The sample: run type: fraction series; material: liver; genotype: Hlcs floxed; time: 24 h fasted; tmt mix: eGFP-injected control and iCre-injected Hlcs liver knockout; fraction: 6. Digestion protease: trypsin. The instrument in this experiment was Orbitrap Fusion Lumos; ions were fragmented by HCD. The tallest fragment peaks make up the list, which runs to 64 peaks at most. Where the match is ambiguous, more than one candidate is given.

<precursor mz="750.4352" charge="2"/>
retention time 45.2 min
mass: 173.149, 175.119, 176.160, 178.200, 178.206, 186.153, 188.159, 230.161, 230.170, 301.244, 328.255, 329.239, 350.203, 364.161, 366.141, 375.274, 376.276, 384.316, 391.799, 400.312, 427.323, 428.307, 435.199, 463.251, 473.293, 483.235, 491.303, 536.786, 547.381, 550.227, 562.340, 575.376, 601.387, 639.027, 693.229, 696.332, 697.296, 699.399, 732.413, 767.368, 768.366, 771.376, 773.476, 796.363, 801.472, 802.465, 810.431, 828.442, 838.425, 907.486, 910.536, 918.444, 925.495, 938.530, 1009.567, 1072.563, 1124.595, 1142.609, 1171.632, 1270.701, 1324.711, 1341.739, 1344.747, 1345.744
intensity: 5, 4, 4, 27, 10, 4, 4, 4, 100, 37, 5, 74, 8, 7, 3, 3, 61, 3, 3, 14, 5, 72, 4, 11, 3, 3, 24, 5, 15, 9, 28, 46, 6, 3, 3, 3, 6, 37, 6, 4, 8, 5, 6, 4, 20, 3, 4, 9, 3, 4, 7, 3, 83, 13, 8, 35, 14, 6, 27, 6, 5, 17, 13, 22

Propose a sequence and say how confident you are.
- [TMT6plex]-VVFPEHADK[TMT6plex], 99%

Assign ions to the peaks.
230.170: cleaved tag
301.244: a1
329.239: b1
350.203: y4 2+
364.161: internal-PEH
376.276: y1
400.312: a2
428.307: b2
435.199: internal-PEHA
463.251: y6 2+
473.293: y2-H2O
491.303: y2
536.786: y7 2+
547.381: a3
550.227: internal-PEHAD
562.340: y3
575.376: b3
699.399: y4
773.476: a5
801.472: b5
810.431: y5-H2O
828.442: y5
907.486: y6-H2O
910.536: a6
925.495: y6
938.530: b6
1009.567: b7
1072.563: y7
1124.595: b8
1171.632: y8